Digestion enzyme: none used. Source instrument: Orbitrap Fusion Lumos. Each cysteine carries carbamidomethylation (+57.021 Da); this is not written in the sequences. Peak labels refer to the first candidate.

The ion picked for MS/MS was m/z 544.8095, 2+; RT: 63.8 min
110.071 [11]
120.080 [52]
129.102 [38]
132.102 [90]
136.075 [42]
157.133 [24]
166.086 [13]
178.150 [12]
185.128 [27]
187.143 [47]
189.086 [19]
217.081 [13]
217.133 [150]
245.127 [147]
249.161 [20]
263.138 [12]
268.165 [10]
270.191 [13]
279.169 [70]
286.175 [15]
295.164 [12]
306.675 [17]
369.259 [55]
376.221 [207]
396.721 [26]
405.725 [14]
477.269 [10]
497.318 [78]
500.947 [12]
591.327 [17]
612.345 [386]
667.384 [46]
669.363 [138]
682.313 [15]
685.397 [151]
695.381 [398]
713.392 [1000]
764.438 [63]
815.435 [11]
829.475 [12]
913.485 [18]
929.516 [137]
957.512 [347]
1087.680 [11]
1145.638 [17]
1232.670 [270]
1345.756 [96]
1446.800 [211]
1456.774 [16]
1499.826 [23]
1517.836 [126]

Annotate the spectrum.
F immonium 120.080 | y1 132.102 | int(DT-CO) 189.086 | int(DT) 217.081 | int(PF-CO) 217.133 | int(PF) 245.127 | b4²⁺ 249.161 | b2 270.191 | y2 279.169 | b5²⁺ 306.675 | b3 369.259 | y3 376.221 | b7-H2O²⁺ 396.721 | b7²⁺ 405.725 | y4 477.269 | b4 497.318 | b5 612.345 | a6 685.397 | b6-H2O 695.381 | b6 713.392 | a8 929.516 | b8 957.512

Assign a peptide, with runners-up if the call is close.
RLVQDTPFL, probability 99%

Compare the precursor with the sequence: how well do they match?
Expected m/z 544.8086; deviation +1.7 ppm.

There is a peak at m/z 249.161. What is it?
m/z 249.161 represents b4²⁺, namely the first 4 residues (RLVQ), charge 2+.

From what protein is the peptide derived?
Caspase recruitment domain-containing protein 19 (CARD19, Q96LW7, Homo sapiens), residues 9 to 17.